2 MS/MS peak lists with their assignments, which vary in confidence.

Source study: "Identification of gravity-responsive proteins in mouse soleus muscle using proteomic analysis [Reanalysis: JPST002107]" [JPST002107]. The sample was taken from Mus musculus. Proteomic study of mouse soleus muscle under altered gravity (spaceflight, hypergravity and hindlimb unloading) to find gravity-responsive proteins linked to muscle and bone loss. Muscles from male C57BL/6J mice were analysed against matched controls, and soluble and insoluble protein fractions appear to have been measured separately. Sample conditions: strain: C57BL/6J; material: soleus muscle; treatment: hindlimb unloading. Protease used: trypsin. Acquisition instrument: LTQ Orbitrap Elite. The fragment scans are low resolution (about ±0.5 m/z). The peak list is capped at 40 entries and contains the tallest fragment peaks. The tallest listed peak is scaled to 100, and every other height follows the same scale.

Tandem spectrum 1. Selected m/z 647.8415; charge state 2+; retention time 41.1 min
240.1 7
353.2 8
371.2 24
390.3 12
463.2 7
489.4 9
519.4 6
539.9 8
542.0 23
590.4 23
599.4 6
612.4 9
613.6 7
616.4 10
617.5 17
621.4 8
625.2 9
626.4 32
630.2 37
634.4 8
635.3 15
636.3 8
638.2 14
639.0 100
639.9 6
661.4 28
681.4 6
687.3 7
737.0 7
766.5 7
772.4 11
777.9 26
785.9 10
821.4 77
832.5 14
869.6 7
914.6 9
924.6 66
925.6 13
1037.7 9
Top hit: ESFVK[Carbamyl]ATVQSR [fairly high]
Fragment ions:
353.2,b_6^2+
390.3,y_3
463.2,b_4
489.4,y_4
539.9,y_9^2+
590.4,y_5
616.4,b_5-H2O
634.4,b_5
639.0,parent-H2O^2+
661.4,y_6
687.3,b_6-H2O
832.5,y_7
914.6,y_8-NH3

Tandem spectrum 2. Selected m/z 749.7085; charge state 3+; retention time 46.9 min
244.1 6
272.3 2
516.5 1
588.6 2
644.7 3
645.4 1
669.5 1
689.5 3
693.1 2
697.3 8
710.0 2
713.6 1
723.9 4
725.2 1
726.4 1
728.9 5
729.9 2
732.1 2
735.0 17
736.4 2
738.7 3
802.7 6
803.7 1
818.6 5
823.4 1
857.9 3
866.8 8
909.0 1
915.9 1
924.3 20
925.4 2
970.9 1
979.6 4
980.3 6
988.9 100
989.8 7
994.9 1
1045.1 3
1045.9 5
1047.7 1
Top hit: [Carbamidomethyl]-TLEDQVSELKTKEEEQQR [medium]
Fragment ions:
272.3,b_2
588.6,y_9^2+
689.5,y_5
697.3,y_17^3+
802.7,y_13^2+
818.6,y_6
866.8,y_14^2+
924.3,y_15^2+
988.9,y_16^2+
1045.1,y_17^2+